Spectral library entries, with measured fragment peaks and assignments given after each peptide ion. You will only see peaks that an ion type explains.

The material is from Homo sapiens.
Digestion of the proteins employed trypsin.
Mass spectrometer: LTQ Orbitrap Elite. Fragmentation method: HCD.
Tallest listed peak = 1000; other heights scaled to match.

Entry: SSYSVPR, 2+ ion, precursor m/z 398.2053
[136.076,1000] "imm(Y)"
[147.077,294] "a2"
[157.061,22] "b2-18"
[157.109,12] "y1-18"
[158.093,47] "y1-17"
[175.072,110] "b2"
[175.120,173] "y1"
[223.108,240] "int(SY-28)"
[233.093,43] "int(SY-18)"
[251.103,68] "int(SY)"
[254.162,19] "y2-18"
[255.146,447] "y2-17"
[272.172,306] "y2"
[320.125,49] "b3-18"
[338.135,15] "b3"
[354.214,23] "y3-17"
[371.241,147] "y3"
[407.157,10] "b4-18"
[440.263,25] "y4-18"
[458.273,880] "y4"
[603.327,39] "y5-18"
[621.337,477] "y5"
[690.358,29] "y6-18"
[708.369,67] "y6"
Confidence in the match: firm, 99%

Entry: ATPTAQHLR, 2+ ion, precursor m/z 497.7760
[145.098,418] "a2"
[155.082,42] "b2-18"
[158.092,20] "y1-17"
[171.113,389] "int(TP-28)"
[173.093,204] "b2"
[175.120,293] "y1"
[181.098,219] "int(TP-18)"
[199.108,218] "int(TP)"
[251.150,38] "int(HL)"
[252.135,96] "b3-18"
[268.651,24] "y4-17^2"
[270.145,39] "b3"
[277.165,22] "y4^2"
[288.204,137] "y2"
[312.684,77] "y5^2"
[337.162,39] "int(AQH)"
[354.203,62] "y6-18^2"
[363.207,176] "y6^2"
[398.205,52] "int(PTAQ)"
[402.728,41] "y7-18^2"
[403.223,50] "y7-17^2"
[408.237,80] "y3-17"
[411.734,587] "y7^2"
[425.263,277] "y3"
[438.213,26] "int(TAQH)"
[450.246,23] "int(AQHL)"
[462.257,27] "y8^2"
[536.296,46] "y4-17"
[553.322,284] "y4"
[607.335,56] "y5-17"
[624.359,847] "y5"
[648.347,60] "int(PTAQHL)"
[707.398,66] "y6-18"
[708.383,95] "y6-17"
[725.407,1000] "y6"
[804.449,64] "y7-18"
[805.438,103] "y7-17"
[822.460,895] "y7"
Confidence in the match: firm, 99%

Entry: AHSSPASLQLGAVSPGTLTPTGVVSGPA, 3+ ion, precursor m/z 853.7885
[127.087,105] "int(PG-28)"
[155.082,157] "int(PG)"
[169.098,27] "y2-18"
[171.113,51] "int(LG)"
[187.108,1000] "y2"
[199.109,47] "int(TP)"
[209.104,82] "b2"
[228.135,34] "int(GAV)"
[238.119,116] "int(SPA-18)"
[242.115,53] "int(SPG)"
[242.150,69] "int(LQ)"
[244.130,211] "y3"
[256.130,147] "int(SPA)"
[315.167,29] "int(GAVS)"
[331.162,110] "y4"
[341.219,29] "int(LGAV)"
[355.199,139] "int(AVSP)"
[365.153,31] "b4-18"
[367.188,46] "b8-18^2"
[369.215,40] "int(PASL)"
[376.194,37] "b8^2"
[383.168,36] "b4"
[430.233,44] "y5"
[440.219,45] "b9^2"
[454.268,85] "int(PTGVV)"
[470.264,59] "int(PGTLT)"
[496.762,41] "b10^2"
[497.269,46] "b10^2 13C"
[525.273,79] "b11^2"
[541.299,35] "int(PTGVVS)"
[551.255,39] "b6"
[560.793,39] "b12^2"
[610.330,29] "b13^2"
[620.278,64] "b7-18"
[638.287,60] "b7"
[733.362,52] "b8-18"
[751.375,72] "b8"
[784.424,87] "y9"
[861.424,29] "b9-18"
[879.434,162] "b9"
[992.521,93] "b10"
[1049.542,63] "b11"
[1120.578,138] "b12"
[1219.648,122] "b13"
[1253.673,26] "y14"
[1288.670,64] "b14-18"
[1306.681,97] "b14"
Confidence in the match: firm, 99%

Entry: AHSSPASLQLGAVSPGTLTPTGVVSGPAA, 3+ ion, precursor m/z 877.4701
[127.087,171] "int(PG-28)"
[141.103,222] "int(PA-28)"
[155.082,312] "int(PG)"
[161.092,76] "y2"
[169.098,419] "int(PA)"
[171.113,103] "int(LG)"
[173.129,68] "int(SL-28)"
[187.108,91] "int(VS)"
[199.108,97] "int(TP)"
[201.124,79] "int(SL)"
[209.104,199] "b2"
[226.119,267] "int(GPA)"
[228.135,70] "int(GAV)"
[238.119,271] "int(SPA-18)"
[242.114,254] "int(SPG)"
[242.151,146] "int(LQ)"
[256.130,308] "int(SPA)"
[258.146,1000] "y3"
[296.136,72] "b3"
[313.152,279] "int(SGPA)"
[315.167,350] "y4"
[341.220,67] "int(LGAV)"
[343.162,68] "int(SSPA)"
[355.199,322] "int(AVSP)"
[367.187,111] "b8-18^2"
[369.216,102] "int(PASL)"
[376.192,91] "b8^2"
[383.168,87] "b4"
[402.199,226] "y5"
[440.218,98] "b9^2"
[454.268,201] "int(PTGVV)"
[470.262,148] "int(PGTLT)"
[496.762,88] "b10^2"
[497.271,111] "int(PASLQ)"
[501.269,101] "y6"
[516.270,70] "b11-18^2"
[525.273,192] "b11^2"
[541.299,68] "int(PTGVVS)"
[551.257,100] "b6"
[560.792,108] "b12^2"
[620.279,130] "b7-18"
[638.287,140] "b7"
[733.365,115] "b8-18"
[751.375,180] "b8"
[855.459,164] "y10"
[879.434,400] "b9"
[992.522,241] "b10"
[1049.547,148] "b11"
[1120.579,311] "b12"
[1219.648,301] "b13"
[1288.675,153] "b14-18"
[1306.681,239] "b14"
Confidence in the match: firm, 99%

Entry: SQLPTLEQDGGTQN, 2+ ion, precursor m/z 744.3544
[133.061,123] "y1"
[171.113,50] "int(PT-28)"
[181.097,92] "int(PT-18)"
[188.104,29] "a2"
[198.088,62] "b2-18"
[199.072,75] "b2-17"
[199.108,75] "int(PT)"
[212.104,41] "int(TQ-18)"
[216.098,1000] "b2"
[230.077,22] "int(DGG)"
[230.114,76] "int(TQ)"
[243.110,162] "y2-18"
[243.134,32] "int(LE)"
[244.093,140] "y2-17"
[261.120,92] "y2"
[294.182,104] "int(LPT-18)"
[311.172,25] "b3-18"
[312.193,70] "int(LPT)"
[329.183,161] "b3"
[331.126,25] "int(DGGT)"
[344.156,24] "y3-18"
[345.142,28] "y3-17"
[362.167,28] "y3"
[441.236,121] "int(PTLE)"
[459.184,44] "y5-17"
[509.272,32] "b5-18"
[527.285,28] "b5"
[622.357,40] "b6-18"
[640.368,25] "b6"
Confidence in the match: firm, 99%

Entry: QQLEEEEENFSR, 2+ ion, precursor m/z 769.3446
[120.081,93] "imm(F)"
[158.094,68] "y1-17"
[175.120,477] "y1"
[215.140,71] "int(LE-28)"
[239.115,792] "b2-18"
[240.098,937] "b2-17"
[241.082,237] "int(EE-18)"
[243.135,359] "int(LE)"
[245.125,57] "y2-17"
[257.125,290] "b2"
[259.092,289] "int(EE)"
[262.152,199] "y2"
[352.200,155] "b3-18"
[353.181,501] "b3-17"
[370.126,85] "int(EEE-18)"
[370.210,46] "b3"
[388.135,45] "int(EEE)"
[409.221,167] "y3"
[481.242,85] "b4-18"
[482.226,83] "b4-17"
[506.240,69] "y4-17"
[523.266,446] "y4"
[635.286,55] "y5-17"
[652.304,468] "y5"
[760.339,378] "precursor-18^2"
[760.841,408] "precursor-18^2 13C"
[781.351,514] "y6"
[868.371,52] "b7-18"
[892.385,201] "y7-18"
[910.392,669] "y7"
[1021.416,271] "y8-18"
[1039.435,770] "y8"
[1150.465,275] "y9-18"
[1168.482,829] "y9"
[1281.563,1000] "y10"
Confidence in the match: firm, 99%